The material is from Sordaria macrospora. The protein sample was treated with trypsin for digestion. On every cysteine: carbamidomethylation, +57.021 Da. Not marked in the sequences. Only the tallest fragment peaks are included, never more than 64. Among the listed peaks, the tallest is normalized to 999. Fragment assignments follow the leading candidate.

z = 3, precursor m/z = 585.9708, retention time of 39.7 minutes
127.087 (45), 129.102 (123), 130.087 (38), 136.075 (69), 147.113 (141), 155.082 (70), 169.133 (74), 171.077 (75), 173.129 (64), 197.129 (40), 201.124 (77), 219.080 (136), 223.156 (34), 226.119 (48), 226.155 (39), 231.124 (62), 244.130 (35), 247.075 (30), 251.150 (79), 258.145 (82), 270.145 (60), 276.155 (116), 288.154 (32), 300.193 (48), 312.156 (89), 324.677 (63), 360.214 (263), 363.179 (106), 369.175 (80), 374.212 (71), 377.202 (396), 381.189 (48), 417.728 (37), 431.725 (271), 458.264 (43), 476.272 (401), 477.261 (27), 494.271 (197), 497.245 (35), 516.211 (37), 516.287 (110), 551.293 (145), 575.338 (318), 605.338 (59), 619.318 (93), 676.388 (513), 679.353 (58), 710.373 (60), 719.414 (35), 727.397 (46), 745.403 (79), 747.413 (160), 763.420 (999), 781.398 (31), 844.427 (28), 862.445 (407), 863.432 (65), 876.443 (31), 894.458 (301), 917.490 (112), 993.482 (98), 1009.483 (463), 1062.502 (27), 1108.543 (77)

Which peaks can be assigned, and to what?
internal-GP-CO = 127.087, y1-H2O+ = 129.102, y1-NH3+ = 130.087, y1+ = 147.113, internal-GP = 155.082, internal-PV-CO = 169.133, internal-TV-CO = 173.129, internal-PV = 197.129, internal-TV = 201.124, internal-MS = 219.080, internal-HL-CO = 223.156, b2-H2O+ = 226.119, b2+ = 244.130, internal-DM = 247.075, internal-HL = 251.150, y2-H2O+ = 258.145, internal-STV-H2O = 270.145, y2+ = 276.155, internal-STV = 288.154, internal-TVV = 300.193, internal-PVD = 312.156, b6++ = 324.677, b3-H2O+ = 363.179, internal-GPVD = 369.175, b7++ = 374.212, y3+ = 377.202, b3+ = 381.189, b8++ = 431.725, y4-H2O+ = 458.264, y4+ = 476.272, b4+ = 494.271, b9++ = 497.245, b5+ = 551.293, y5+ = 575.338, y6+ = 676.388, y13-H2O++ = 679.353, y7-H2O+ = 745.403, b7+ = 747.413, y7+ = 763.420, b8-H2O+ = 844.427, b8+ = 862.445, y8-H2O+ = 876.443, y8+ = 894.458, b9+ = 993.482, y9+ = 1009.483, b10-H2O+ = 1062.502, y10+ = 1108.543

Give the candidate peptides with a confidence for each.
* DKHLGPVDMSTVVTEK: 0.99